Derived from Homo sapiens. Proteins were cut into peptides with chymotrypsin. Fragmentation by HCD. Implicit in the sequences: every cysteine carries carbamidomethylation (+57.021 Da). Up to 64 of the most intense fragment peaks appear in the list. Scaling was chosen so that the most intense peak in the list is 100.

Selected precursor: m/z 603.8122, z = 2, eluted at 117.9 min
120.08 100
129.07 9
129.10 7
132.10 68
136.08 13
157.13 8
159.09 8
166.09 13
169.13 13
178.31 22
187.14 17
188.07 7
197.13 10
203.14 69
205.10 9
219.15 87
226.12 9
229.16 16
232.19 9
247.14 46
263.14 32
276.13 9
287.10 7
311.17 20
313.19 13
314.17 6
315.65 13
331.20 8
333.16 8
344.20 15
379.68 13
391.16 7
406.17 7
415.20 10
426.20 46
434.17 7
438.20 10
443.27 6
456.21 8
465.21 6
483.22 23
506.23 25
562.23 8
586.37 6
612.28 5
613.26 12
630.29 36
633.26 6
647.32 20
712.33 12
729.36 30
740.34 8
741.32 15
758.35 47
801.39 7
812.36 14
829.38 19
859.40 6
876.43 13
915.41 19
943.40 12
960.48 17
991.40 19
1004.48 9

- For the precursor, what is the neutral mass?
  The calculation (m/z − 1.00728) × 2 returns 1205.610 Da.

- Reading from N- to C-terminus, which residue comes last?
  It is leucine or isoleucine (L/I).

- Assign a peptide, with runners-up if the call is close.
  VFPVNDGFQAL
Probability: 0.99

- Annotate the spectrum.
  120.08	imm(F)
132.10	y1
169.13	int. PV-CO
197.13	int. PV
203.14	y2
205.10	int. GF
219.15	a2
247.14	b2
276.13	int. FQ
287.10	int. NDG
311.17	int. PVN
313.19	y3-H2O
314.17	y3-NH3
331.20	y3
333.16	int. GFQ
344.20	b3
426.20	int. PVND
434.17	int. NDGF
443.27	b4
483.22	int. PVNDG
630.29	int. PVNDGF
712.33	b7-NH3
729.36	b7
859.40	b8-NH3
876.43	b8
960.48	y9
1004.48	b9

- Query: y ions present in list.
  y1, y2, y3 and y9.